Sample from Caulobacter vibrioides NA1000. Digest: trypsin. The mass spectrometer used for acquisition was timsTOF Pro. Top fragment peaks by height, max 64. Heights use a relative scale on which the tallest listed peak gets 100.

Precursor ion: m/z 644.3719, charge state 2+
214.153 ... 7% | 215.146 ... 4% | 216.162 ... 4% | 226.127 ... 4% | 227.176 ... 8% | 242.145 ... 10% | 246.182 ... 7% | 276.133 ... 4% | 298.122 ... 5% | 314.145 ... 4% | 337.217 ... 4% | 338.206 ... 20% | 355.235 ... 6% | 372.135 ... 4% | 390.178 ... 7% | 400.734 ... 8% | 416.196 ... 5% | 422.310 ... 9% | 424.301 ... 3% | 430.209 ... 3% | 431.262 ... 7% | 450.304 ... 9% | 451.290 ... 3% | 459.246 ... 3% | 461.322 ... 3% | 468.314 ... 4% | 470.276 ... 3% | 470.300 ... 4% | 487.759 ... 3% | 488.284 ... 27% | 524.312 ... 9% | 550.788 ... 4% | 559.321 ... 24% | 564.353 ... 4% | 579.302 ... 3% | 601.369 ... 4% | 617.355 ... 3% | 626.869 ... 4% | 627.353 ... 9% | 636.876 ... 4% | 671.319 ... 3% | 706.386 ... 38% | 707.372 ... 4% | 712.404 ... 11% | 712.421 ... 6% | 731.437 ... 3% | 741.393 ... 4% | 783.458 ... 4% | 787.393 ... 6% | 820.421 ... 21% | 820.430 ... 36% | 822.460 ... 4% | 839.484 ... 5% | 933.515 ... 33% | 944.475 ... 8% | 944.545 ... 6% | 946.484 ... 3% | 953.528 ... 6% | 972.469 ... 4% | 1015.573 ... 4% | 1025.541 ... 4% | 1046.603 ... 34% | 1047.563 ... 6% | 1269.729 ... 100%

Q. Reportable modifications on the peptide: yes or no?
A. No, there is none to report.

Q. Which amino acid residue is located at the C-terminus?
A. Lysine, i.e. K.

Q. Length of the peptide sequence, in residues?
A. The peptide has 12 residues.

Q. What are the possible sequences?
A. QILLNFAGNAVK
How sure: 0.99

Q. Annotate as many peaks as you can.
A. 246.18 y2, 431.26 y4, 488.28 y5, 559.32 y6, 706.39 y7, 820.43 y8, 933.52 y9, 1046.60 y10, 355.24 b3, 468.31 b4, 338.21 b3-NH3, 450.30 b4-H2O, 451.29 b4-NH3, 564.35 b5-H2O, 712.40 b6-NH3, 839.48 b8-H2O, 953.53 b9-H2O, 1025.54 b10-NH3, 214.15 a2, 227.18 int. IL, 276.13 int. FAG, 314.15 int. AGNA, 390.18 int. NFAG